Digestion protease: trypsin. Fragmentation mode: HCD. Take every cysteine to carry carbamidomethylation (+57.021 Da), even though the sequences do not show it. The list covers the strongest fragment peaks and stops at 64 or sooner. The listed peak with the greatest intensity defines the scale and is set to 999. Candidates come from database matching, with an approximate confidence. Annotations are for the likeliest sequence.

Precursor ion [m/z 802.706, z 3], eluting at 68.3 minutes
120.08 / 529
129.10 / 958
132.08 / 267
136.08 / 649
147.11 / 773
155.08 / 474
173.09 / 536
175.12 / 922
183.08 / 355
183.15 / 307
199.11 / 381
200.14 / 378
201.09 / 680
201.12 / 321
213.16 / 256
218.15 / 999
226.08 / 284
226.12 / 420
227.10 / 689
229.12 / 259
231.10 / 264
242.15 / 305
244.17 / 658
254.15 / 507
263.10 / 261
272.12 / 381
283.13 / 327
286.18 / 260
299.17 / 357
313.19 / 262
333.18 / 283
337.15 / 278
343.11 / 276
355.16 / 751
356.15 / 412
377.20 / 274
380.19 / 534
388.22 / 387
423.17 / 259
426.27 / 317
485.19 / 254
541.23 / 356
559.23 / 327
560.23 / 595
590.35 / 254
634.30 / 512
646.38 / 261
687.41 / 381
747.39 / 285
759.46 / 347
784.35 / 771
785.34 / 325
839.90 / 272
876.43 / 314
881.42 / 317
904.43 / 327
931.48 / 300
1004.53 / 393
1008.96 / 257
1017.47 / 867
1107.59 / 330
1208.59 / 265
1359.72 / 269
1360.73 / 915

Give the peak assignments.
147.11: y1
218.15: y2
333.18: y3
634.30: y6
747.39: y7
876.43: y8
1004.53: y9
839.90: y15²⁺
904.43: y16²⁺
1017.47: y18²⁺
201.09: b2
272.12: b3
129.10: y1-H2O
200.14: y2-H2O
201.12: y2-NH3
1008.96: y18-NH3²⁺
183.08: b2-H2O
355.16: b4-H2O
173.09: a2
356.15: int. PEE
485.19: int. PEEE

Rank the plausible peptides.
EAATPEEESDTLEKELSVDDAK [almost certain]

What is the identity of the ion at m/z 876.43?
The ion y8 accounts for m/z 876.43: the last 8 residues (ELSVDDAK), charge 1+.

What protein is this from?
Ryanodine receptor 2 (RYR2, Q92736), residues 1853 to 1874.

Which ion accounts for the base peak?
That peak, m/z 218.15, is y2: the last 2 residues (AK), charge 1+.

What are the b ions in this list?
b2 and b3.